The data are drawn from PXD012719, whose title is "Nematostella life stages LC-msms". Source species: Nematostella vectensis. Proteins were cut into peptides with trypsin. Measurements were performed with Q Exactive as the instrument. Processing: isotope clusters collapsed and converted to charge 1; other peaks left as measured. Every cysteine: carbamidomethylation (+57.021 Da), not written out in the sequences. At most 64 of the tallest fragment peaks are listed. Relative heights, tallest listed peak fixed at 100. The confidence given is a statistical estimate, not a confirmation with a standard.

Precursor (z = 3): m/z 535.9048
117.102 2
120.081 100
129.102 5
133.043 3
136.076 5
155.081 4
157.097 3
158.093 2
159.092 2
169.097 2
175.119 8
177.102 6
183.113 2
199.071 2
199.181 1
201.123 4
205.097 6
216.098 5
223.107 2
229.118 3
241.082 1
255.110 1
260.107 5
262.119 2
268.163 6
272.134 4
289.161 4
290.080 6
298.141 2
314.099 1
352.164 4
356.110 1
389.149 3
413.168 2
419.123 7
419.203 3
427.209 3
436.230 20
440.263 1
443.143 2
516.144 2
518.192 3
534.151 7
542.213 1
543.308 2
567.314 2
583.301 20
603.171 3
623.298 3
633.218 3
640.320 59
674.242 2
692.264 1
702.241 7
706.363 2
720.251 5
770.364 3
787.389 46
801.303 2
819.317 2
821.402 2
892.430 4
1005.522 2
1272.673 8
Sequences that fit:
- VCEEDSVFGFFNR (prob. 0.99)
Molecular formula: C71H100N18O23S
Explained intensity: 78%
Bond coverage: 11 of 12
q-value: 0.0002
Taxon: Nematostella vectensis
Measured neutral mass: 1604.693 Da
Stretches of unproven order: V1-C2
Peak annotations: 120.081 imm. F | 133.043 imm. C(cam) | 158.093 y1-NH3 | 175.119 y1 | 177.102 int FG-CO | 205.097 int FG | 260.107 b2 | 262.119 int FN | 272.134 y2-NH3 | 289.161 y2 | 290.080 int CE | 352.164 int FGF | 389.149 b3 | 419.123 int CEE | 419.203 y3-NH3 | 436.230 y3 | 518.192 b4 | 534.151 int CEED | 583.301 y4 | 623.298 y5-NH3 | 633.218 b5 | 640.320 y5 | 702.241 b6-H2O | 720.251 b6 | 770.364 y6-NH3 | 787.389 y6 | 801.303 b7-H2O | 819.317 b7